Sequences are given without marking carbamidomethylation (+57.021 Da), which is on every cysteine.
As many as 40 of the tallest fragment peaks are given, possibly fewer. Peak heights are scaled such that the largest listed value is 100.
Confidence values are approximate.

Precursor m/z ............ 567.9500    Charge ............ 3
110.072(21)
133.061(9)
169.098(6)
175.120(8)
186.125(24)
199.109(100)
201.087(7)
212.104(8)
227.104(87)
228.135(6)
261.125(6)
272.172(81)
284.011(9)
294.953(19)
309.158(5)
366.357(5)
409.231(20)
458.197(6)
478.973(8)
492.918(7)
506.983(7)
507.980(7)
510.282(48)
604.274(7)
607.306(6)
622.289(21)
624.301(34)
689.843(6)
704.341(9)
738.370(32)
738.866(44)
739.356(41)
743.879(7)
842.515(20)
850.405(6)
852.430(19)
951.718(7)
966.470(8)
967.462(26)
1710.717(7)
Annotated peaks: 110.072: imm(H), 175.120: y1, 199.109: a2, 212.104: internal-PN, 227.104: b2, 228.135: internal-LN, 272.172: y2, 309.158: internal-PPN, 409.231: y3, 510.282: y4, 604.274: b6-18, 607.306: y5-18, 622.289: b6, 624.301: internal-PPNSLD, 689.843: y12(2+), 738.370: y13(2+), 738.866: y13(2+)+i, 739.356: y6, 850.405: b8, 852.430: y7, 967.462: y8
Rank 1: PEPPNSLDLNDTHPR (very likely, 90%)
Mods: none
Chemical formula: C72H112N22O26
Theoretical neutral mass: 1700.8118 Da
Mass error: +9.6 ppm
Intensity explained: 78%
Backbone bonds with an ion: 10 of 14
Protein match: Protein prune homolog 2 (PRUNE2, Q8WUY3)
Taxon: Homo sapiens
Measured neutral mass: 1700.828 Da
Residues the ladder does not order: P1-E2, P4-S6, N10-D11

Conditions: Organism: Homo sapiens. Proteolytic enzyme: trypsin. Acquired with HCD fragmentation.